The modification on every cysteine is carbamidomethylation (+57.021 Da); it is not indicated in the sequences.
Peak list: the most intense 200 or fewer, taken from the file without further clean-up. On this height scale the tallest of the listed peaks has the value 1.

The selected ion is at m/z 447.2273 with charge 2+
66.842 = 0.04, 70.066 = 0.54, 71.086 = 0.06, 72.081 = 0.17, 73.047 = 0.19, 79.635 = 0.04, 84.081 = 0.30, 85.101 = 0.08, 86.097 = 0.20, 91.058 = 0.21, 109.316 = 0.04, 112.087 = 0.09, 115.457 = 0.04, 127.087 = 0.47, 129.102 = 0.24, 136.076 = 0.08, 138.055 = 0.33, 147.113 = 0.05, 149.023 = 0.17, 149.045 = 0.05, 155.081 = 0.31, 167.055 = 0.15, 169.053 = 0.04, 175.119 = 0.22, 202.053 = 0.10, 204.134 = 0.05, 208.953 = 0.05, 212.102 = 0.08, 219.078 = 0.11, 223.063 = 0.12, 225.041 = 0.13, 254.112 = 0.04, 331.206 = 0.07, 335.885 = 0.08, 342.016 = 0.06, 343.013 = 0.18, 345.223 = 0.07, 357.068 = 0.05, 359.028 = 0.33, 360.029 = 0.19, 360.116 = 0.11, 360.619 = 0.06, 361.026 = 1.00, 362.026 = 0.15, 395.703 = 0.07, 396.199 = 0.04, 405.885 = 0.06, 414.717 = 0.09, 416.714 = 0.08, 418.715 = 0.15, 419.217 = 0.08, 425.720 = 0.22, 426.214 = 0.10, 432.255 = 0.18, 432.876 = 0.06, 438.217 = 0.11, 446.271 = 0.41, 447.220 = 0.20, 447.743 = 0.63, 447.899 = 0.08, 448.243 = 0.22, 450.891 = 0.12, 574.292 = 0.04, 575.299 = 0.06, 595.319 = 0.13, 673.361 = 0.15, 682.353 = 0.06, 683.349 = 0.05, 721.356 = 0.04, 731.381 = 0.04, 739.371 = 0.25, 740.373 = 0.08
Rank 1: GPGSYTGVR
Certainty: confident, 99%
Alternatives: none
Modifications: none
Molecular formula: C38H60N12O13
Theoretical neutral mass: 892.4403 Da
Mass error: -0.3 ppm
Explained intensity: 28%
Cleavages seen: 7 of 8
From protein: Chaperone or protease (BATR1942_00480, A0ABM5LTH1)
Species: Bacillus atrophaeus
Order taken from the database: G7-V8
Assignments:
* 70.066 = P immonium
* 72.081 = V immonium
* 112.087 = R-NH3 immonium
* 127.087 = a2
* 136.076 = Y immonium
* 155.081 = b2
* 175.119 = y1
* 212.102 = b3
* 331.206 = y3
* 418.715 = y8²⁺
* 419.217 = y8²⁺ isotope
* 432.255 = y4
* 438.217 = p-H2O²⁺
* 595.319 = y5
* 682.353 = y6
* 721.356 = y7-H2O
* 739.371 = y7
* 740.373 = y7 isotope

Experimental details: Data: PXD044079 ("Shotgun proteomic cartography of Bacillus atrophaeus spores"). The sample was prepared from Bacillus atrophaeus ATCC 9372. Conditions of this sample: strain: ATCC 9372; material: spores; extract: SDS-PAGE single band, trypsin digest. Proteins were cut into peptides with trypsin. MS/MS acquired on Q Exactive HF.